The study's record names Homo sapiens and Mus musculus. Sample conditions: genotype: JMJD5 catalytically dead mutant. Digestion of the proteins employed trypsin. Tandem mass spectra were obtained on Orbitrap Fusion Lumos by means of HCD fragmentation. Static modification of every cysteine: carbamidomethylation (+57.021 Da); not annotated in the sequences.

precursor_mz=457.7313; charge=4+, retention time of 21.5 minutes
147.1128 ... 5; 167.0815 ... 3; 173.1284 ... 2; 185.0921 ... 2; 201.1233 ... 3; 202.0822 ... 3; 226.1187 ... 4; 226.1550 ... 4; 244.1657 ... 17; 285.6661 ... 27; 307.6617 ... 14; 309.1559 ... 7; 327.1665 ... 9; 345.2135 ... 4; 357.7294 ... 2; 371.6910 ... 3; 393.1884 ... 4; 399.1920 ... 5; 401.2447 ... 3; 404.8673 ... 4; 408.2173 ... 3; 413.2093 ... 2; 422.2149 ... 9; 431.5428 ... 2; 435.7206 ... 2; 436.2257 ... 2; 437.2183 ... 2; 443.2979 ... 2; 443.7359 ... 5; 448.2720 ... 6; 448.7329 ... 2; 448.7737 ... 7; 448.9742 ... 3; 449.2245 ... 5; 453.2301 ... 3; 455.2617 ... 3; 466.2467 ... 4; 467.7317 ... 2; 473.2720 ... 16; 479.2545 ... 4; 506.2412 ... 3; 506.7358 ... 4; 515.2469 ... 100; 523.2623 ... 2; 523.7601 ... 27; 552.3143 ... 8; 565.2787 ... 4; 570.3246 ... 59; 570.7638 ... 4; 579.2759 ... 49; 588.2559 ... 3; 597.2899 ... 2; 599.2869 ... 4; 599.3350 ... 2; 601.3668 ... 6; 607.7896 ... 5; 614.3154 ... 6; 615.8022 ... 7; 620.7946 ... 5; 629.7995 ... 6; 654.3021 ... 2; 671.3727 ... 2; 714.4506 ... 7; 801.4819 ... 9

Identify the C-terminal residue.
It is lysine (K).

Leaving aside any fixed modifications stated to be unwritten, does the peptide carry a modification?
The answer is no.

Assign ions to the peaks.
147.1128 → y1 +K
244.1657 → y2 +P
345.2135 → y3 +T
473.2720 → y5 +GA
570.3246 → y6 +P
285.6661 → y6++
671.3727 → y7 +T
614.3154 → b4
307.6617 → b4++
371.6910 → b5++ +Q
422.2149 → b6++ +T
515.2469 → b8++ +AD
579.2759 → b9++ +Q
629.7995 → b10++ +T
226.1550 → y2-H2O
455.2617 → y5-H2O
552.3143 → y6-H2O
599.2869 → y12-NH3++
597.2899 → b4-NH3
413.2093 → b6-H2O++
448.7329 → b7-H2O++
449.2245 → b7-NH3++
506.2412 → b8-H2O++
506.7358 → b8-NH3++
570.7638 → b9-NH3++
620.7946 → b10-H2O++
453.2301 → precursor-H2O++++
226.1187 → int. PGA
309.1559 → int. QTP-H2O
327.1665 → int. QTP

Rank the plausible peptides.
RRWDQTADQTPGATPK
Probability: 0.99
Also possible: none found